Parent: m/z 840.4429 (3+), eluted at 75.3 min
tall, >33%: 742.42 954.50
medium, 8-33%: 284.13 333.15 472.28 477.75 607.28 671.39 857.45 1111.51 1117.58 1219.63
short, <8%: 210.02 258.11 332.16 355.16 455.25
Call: DKVLQVQELTFTYPDAAQPSLR (90%)
Modifications: none
Calculated mass: 2518.3068 Da
Precursor error: +0.0 ppm
Backbone bonds with an ion: 6 of 21
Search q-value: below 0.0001
Protein: ABC transporter, ATP-binding/permease protein (SP_1358, A0A0H2UQR4)
Position in protein: 329-350
Protein's organism: Streptococcus pneumoniae
Observed mass: 2518.307 Da
Stretches of unproven order: D1-T12, A17-Q18, P19-R22
Fragment annotation:
int PDA 284.13
int PDAA 355.16
y4 472.28
y9++ 477.75
y6 671.39
y7 742.42
y8 857.45
y9 954.50
y10 1117.58

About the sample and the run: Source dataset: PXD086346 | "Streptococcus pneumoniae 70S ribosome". Source species: Streptococcus pneumoniae TIGR4. Recorded for this sample: strain: TIGR4; material: purified 70S ribosome; genotype: wild type; extract: in-gel trypsin digest, three gel slices. Proteolysis was carried out with trypsin. Spectra from Q Exactive HF.